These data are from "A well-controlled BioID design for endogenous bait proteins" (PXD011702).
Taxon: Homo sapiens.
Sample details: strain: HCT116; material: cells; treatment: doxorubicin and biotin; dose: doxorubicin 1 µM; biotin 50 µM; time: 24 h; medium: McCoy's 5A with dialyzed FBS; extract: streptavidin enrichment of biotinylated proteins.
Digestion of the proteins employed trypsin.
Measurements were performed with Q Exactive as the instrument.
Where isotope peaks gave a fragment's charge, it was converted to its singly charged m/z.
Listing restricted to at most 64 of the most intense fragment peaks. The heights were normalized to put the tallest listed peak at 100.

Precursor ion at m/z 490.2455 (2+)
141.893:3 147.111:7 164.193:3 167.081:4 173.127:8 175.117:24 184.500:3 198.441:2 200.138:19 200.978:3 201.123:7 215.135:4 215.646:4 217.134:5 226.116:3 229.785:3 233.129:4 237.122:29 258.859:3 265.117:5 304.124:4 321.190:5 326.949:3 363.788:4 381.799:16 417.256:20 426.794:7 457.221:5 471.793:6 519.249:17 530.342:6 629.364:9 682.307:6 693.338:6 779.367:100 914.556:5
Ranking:
1) ISPYTQDR [95%]
Monoisotopic mass: 978.4771 Da
Precursor mass error: -0.6 ppm
Taxon: Homo sapiens
Precursor neutral mass: 978.476 Da
Termini: one end was not made by the enzyme
Stretches of unproven order: I1-S2, T5-D7
Marked peaks: 779.367 = y6+ | 237.122 = internal YT-CO | 175.117 = y1+ | 519.249 = y4+ | 173.127 = a2+ | 201.123 = b2+ | 682.307 = y5+ | 265.117 = internal YT